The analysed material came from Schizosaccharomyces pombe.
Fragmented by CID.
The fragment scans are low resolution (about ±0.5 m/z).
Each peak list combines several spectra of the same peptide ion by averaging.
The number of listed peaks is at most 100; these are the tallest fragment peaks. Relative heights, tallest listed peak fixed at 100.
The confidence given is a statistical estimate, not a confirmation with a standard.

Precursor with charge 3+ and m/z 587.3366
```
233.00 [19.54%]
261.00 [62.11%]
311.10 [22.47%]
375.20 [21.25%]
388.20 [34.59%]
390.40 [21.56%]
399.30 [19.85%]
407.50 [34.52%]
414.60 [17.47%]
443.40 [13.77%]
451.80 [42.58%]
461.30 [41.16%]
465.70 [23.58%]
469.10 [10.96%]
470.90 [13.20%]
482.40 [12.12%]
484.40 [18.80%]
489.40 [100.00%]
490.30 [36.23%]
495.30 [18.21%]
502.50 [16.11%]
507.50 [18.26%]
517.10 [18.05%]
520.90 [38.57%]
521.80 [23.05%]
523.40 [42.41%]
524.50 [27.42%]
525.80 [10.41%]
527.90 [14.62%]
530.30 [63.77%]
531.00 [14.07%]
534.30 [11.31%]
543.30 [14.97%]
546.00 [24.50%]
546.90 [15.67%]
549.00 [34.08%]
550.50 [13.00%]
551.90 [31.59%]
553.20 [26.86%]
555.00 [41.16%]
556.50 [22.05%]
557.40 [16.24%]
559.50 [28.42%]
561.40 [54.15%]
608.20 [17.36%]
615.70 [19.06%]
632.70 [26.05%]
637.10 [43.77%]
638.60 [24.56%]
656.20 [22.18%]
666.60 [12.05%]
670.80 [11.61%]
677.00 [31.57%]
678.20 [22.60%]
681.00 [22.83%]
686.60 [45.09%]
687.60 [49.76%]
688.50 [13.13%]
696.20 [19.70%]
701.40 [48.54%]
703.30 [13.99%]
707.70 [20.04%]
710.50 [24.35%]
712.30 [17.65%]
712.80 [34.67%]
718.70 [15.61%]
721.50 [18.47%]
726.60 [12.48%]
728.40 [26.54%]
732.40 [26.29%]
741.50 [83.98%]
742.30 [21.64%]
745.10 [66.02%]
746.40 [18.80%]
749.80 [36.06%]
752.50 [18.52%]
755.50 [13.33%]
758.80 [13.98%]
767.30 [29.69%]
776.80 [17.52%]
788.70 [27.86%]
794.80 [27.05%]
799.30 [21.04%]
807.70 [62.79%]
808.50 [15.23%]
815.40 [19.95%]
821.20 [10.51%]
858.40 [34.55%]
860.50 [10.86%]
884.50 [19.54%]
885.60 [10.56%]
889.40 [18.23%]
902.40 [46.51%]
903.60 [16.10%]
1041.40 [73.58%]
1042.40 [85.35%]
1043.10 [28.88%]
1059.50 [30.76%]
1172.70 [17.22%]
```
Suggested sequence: FLEAINGINSIVTQLK
Match probability: 99%
Formula: C80H134N20O24; Bond coverage: 8 of 15; Organism: Schizosaccharomyces pombe
Matched peaks: 489.40 y4, 530.30 b10^2+, 807.70 b15^2+, 261.00 b2, 701.40 y6, 902.40 y8, 451.80 y8^2+, 461.30 b4, 490.30 y4 isotope, 388.20 y3, 858.40 b8, 1059.50 b10, 1172.70 b11, 903.60 y8 isotope